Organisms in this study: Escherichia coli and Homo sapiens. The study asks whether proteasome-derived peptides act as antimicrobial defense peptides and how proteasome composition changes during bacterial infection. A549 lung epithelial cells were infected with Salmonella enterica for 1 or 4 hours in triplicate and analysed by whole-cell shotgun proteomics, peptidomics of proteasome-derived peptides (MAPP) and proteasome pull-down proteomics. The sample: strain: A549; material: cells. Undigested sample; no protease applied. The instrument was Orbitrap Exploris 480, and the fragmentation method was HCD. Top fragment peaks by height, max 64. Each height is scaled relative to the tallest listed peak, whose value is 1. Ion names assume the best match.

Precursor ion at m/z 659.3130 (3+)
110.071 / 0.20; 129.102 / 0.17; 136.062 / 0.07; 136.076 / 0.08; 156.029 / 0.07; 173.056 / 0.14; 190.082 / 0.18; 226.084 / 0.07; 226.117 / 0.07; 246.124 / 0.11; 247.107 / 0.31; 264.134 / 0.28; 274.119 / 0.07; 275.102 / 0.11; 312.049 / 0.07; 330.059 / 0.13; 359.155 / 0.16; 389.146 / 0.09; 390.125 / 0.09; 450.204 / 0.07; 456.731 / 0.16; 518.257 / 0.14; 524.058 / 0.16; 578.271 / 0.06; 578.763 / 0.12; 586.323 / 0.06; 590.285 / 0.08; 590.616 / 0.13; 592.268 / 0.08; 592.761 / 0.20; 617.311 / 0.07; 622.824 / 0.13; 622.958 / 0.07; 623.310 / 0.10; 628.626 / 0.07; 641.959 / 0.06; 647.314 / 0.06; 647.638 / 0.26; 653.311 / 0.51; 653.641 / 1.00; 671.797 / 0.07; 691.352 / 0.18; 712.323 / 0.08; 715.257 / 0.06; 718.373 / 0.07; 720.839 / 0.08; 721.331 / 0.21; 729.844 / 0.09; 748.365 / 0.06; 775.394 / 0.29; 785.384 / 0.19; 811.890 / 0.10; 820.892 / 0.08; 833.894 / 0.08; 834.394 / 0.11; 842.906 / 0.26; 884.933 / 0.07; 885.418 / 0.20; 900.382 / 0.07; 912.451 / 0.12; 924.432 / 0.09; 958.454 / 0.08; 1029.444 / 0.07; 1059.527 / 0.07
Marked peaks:
- 190.082: y2 +NG
- 518.257: y5 +KAE
- 718.373: y7 +TV
- 775.394: y8 +G
- 912.451: y9 +H
- 456.731: y9++
- 1059.527: y10 +F
- 622.824: y12++ +GK
- 691.352: y13++ +H
- 842.906: y16++ +DST
- 924.432: y17++ +Y
- 729.844: b13++
- 173.056: y2-NH3
- 833.894: y16-H2O++
- 834.394: y16-NH3++
- 274.119: b2-H2O
- 275.102: b2-NH3
- 389.146: b3-H2O
- 390.125: b3-NH3
- 900.382: b8-NH3
- 450.204: b8-H2O++
- 592.268: b10-H2O++
- 592.761: b10-NH3++
- 671.797: b12-NH3++
- 720.839: b13-H2O++
- 721.331: b13-NH3++
- 820.892: b15-NH3++
- 885.418: b16-NH3++
- 264.134: a2
- 653.311: prec-H2O+++
- 653.641: prec-NH3+++
- 110.071: imm. H
- 136.076: imm. Y
Ranked matches: {"QYDSTHGKFHGTVKAENG": "99%"}
PTMs: none | Formula: C85H126N26O29 | Explained intensity: 63% | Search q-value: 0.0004 | Protein's organism: Homo sapiens | Observed mass: 1974.917 Da